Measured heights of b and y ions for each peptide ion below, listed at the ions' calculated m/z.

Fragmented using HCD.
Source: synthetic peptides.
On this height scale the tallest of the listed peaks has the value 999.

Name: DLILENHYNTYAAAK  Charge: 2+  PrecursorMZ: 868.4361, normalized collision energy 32
147.113 400 y1
218.150 519 y2
229.118 999 b2
289.187 360 y3
342.202 759 b3
360.224 280 y4
455.286 140 b4
519.754 100 y9²⁺
523.287 120 y5
576.775 150 y10²⁺
584.329 60 b5
607.296 130 b10²⁺
624.335 110 y6
641.297 150 y11²⁺
697.839 440 y12²⁺
724.346 40 b12²⁺
738.378 260 y7
754.381 170 y13²⁺
810.923 50 y14²⁺
835.431 160 b7
901.441 380 y8
998.494 90 b8
1038.500 270 y9
1112.537 170 b9
1152.543 320 y10
1213.585 270 b10
1281.586 350 y11
1376.648 120 b11
1394.670 280 y12
1447.685 140 b12
1507.754 40 y13
1518.722 110 b13
1589.759 50 b14

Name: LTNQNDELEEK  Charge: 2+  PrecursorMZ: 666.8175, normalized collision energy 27
147.113 170 y1
215.139 509 b2
276.155 360 y2
329.182 70 b3
405.198 290 y3
457.241 110 b4
502.730 90 y8²⁺
518.282 240 y4
559.752 689 y9²⁺
571.283 50 b5
610.276 390 y10²⁺
647.325 190 y5
686.310 40 b6
762.352 290 y6
815.353 40 b7
876.395 789 y7
928.437 30 b8
1004.453 400 y8
1057.480 40 b9
1118.496 999 y9
1186.522 30 b10
1219.544 230 y10

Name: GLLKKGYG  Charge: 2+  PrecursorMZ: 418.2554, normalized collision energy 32
171.113 310 b2
239.103 100 y2
276.661 20 y5²⁺
284.197 20 b3
296.124 20 y3
299.208 10 b6²⁺
333.203 529 y6²⁺
380.739 40 b7²⁺
389.745 230 y7²⁺
424.219 929 y4
540.387 20 b5
552.314 999 y5
597.408 80 b6
665.398 899 y6

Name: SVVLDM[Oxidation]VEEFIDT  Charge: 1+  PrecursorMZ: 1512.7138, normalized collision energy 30
187.108 567 b2
286.176 984 b3
399.260 358 b4
514.287 418 b5
661.323 999 b6
760.391 745 b7
889.434 432 b8
1018.476 462 b9

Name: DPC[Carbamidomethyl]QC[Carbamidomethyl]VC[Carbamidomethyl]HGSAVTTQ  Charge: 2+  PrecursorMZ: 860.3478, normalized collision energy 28
147.076 999 y1
213.087 130 b2
248.124 899 y2
349.172 370 y3
373.118 230 b3
448.240 70 y4
501.176 140 b4
601.213 170 b10²⁺
636.731 450 b11²⁺
661.207 110 b5
686.266 340 b12²⁺
736.789 170 b13²⁺
760.275 120 b6
800.390 70 y8
802.834 130 y14²⁺
960.420 110 y9
1057.365 80 b8
1059.489 60 y10
1114.386 50 b9
1201.418 100 b10
1219.519 130 y11
1272.455 260 b11
1371.524 430 b12
1472.572 60 b13

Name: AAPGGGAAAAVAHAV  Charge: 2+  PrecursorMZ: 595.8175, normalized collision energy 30
143.081 30 b2
189.123 20 y2
240.134 20 b3
326.182 40 y3
355.203 20 y8²⁺
397.219 30 y4
411.199 40 b6
482.236 40 b7
496.288 30 y5
501.759 20 b13²⁺
524.780 999 y13²⁺
553.273 30 b8
560.299 30 y14²⁺
567.325 30 y6
638.362 40 y7
709.399 50 y8
780.436 10 y9
837.458 50 y10
894.479 30 y11
951.501 60 y12
1048.553 20 y13

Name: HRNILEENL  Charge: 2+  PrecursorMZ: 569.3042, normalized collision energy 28
132.102 100 y1
246.145 260 y2
261.151 60 b4²⁺
294.167 70 b2
317.693 100 b5²⁺
375.187 50 y3
382.214 450 b6²⁺
408.210 40 b3
446.735 739 b7²⁺
503.757 999 b8²⁺
521.294 240 b4
617.314 20 y5
634.378 460 b5
763.421 500 b6
892.464 559 b7
1000.542 60 y8
1006.506 190 b8

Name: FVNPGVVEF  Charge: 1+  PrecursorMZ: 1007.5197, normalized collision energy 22
361.187 40 b3
515.261 70 b5
614.330 480 b6
647.340 999 y6
713.398 410 b7
761.383 240 y7
842.441 320 b8